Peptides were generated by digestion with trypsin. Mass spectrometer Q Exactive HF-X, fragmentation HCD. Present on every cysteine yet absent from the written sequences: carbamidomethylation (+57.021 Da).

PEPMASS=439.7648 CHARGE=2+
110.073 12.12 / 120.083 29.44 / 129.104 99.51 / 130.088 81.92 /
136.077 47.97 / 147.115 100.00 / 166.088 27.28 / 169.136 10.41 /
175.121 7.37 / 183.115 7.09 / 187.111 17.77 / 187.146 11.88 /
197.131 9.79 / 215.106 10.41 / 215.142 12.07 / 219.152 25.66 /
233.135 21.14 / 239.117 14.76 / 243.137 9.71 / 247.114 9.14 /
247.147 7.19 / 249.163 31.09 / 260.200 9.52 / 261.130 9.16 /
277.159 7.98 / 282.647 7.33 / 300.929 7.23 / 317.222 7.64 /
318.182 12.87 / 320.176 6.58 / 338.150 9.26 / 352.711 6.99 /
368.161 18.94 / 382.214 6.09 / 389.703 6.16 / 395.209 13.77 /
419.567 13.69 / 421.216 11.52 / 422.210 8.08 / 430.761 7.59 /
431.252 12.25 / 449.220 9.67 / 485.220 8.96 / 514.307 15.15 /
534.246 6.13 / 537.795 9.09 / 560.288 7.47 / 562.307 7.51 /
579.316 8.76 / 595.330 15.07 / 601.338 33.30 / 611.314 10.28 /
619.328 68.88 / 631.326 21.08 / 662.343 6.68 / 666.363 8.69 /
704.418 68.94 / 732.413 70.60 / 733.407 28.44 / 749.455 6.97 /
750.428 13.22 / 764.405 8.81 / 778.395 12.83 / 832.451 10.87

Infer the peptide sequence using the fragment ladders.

Neutral precursor mass: 877.515 Da, from m/z 439.7648 at charge 2+.

y-ion ladder, read starting at the C-terminus, from H2O plus a proton (19.018):
y1 147.115: +128.097 = K
y2 260.200: +113.085 = L/I
y3 317.222: +57.022 = G
Step from the final y ion to the whole peptide (MH+): 561.30 = a stretch of undetermined residues

The b ions, taken from the N-terminus, build up from a proton (1.007):
b2 320.176: +319.169 = possibly R + Y
b3 449.220: +129.044 = E
b4 562.307: +113.087 = L/I
b5 619.328: +57.021 = G
b6 732.413: +113.085 = L/I
From the final b ion to the whole peptide (MH+ minus water): 128.10 = K

The steps fix {319.169}ELGLK, where a mass stands for residues that they leave open. Read L as L or I.

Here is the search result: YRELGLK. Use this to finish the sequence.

The gap of 319.169 is YR, calculated 319.164.
The peptide's calculated mass is 877.502 Da.

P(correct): 0.99
Identified fragments:
* 147.115 = y1
* 129.104 = y1-H2O
* 130.088 = y1-NH3
* 732.413 = b6
* 704.418 = a6
* 619.328 = b5
* 136.077 = imm. Y
* 431.252 = parent-NH3 2+
* 449.220 = b3
* 260.200 = y2
* 317.222 = y3
* 430.761 = parent-H2O 2+
* 562.307 = b4
* 320.176 = b2
Likely also present: IYSPVNGK (2+, m/z 439.25): b2 277.159, y3 318.182, y5 514.307, y6 601.338, y7 764.405